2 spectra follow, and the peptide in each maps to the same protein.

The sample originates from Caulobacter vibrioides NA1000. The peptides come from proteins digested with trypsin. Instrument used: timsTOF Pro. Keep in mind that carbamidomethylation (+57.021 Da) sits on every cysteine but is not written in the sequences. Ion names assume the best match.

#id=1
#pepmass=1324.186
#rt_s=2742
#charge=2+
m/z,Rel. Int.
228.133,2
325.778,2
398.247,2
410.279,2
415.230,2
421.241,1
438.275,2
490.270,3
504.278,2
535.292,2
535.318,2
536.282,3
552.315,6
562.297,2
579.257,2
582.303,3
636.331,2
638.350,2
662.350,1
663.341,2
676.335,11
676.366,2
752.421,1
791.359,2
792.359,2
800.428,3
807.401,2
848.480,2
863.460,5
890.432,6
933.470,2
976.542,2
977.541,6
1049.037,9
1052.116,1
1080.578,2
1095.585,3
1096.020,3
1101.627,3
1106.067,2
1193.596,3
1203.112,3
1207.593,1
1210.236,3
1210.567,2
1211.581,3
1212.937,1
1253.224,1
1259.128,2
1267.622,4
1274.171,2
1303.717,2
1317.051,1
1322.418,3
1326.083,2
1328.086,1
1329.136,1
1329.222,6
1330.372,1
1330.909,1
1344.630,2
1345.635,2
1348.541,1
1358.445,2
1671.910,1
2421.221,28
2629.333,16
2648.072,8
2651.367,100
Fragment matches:
y6: 676.335
y8: 890.432
b5: 552.315
b8: 863.460
y23++: 1267.622
b22-H2O++: 1193.596
y23-NH3++: 1259.128
y5: 562.297
b12: 1303.717
y12 isotope: 1345.635
y4: 415.230
b5-NH3: 535.292
b2: 228.133
b9: 976.542
y7: 791.359
y12: 1344.630
b4: 438.275
b4-NH3: 421.241
y11: 1207.593
Proposed peptide: INPLNPVDLVIDHSVMVDNFGNPK (99%)

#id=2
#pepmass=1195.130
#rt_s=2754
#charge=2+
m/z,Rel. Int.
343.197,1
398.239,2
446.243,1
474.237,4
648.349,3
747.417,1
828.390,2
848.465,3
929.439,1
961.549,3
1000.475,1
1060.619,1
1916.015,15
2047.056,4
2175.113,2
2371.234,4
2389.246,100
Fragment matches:
prec: 2389.246
y18: 1916.015
b5: 474.237
y19: 2047.056
y8: 961.549
y5: 648.349
y7: 848.465
b9: 828.390
y21: 2175.113
b4: 343.197
y6: 747.417
b11: 1000.475
a5: 446.243
y9: 1060.619
b10: 929.439
Proposed peptide: LTGAMPEGATATDLVLTVTQMLR (99%)

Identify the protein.
Aconitate hydratase (acnA, A0A0H3CE29).

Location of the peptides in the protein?
INPLNPVDLVIDHSVMVDNFGNPK (119-142), LTGAMPEGATATDLVLTVTQMLR (256-278).

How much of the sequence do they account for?
47 of its 895 residues (5%).